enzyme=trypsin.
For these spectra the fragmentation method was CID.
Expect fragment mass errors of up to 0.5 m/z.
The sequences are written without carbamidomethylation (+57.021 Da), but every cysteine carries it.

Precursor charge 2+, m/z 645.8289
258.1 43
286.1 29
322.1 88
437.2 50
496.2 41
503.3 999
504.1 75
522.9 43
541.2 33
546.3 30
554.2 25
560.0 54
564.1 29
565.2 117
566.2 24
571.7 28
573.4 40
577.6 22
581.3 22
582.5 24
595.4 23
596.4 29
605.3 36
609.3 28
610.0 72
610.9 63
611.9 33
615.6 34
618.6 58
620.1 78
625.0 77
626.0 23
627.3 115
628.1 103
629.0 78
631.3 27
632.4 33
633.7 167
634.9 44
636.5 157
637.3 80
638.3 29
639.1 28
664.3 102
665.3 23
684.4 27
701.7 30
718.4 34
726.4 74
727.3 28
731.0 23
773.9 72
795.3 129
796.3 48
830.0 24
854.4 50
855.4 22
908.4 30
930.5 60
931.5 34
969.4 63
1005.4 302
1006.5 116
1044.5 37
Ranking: {"N(deam)GLPLMVQDFR": "confident, 98%"}
Mods: deamidation on N1 | Monoisotopic mass: 1289.6438 Da | Mass error: -0.4 ppm | Share of listed intensity explained: 55% | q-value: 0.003 | Measured neutral mass: 1289.643 Da
Fragment matches: y8(2+) 503.3, y8 1005.4, y6 795.3, y4 565.2, y8 isotope 1006.5, b6 627.3, y5 664.3, y2 322.1, b7 726.4, b9 969.4, b8 854.4, y3 437.2, y6 isotope 796.3, a3 258.1, b5 496.2, y7 908.4, b3 286.1, b6-H2O 609.3, b7 isotope 727.3, y4 isotope 566.2, y5 isotope 665.3, b8 isotope 855.4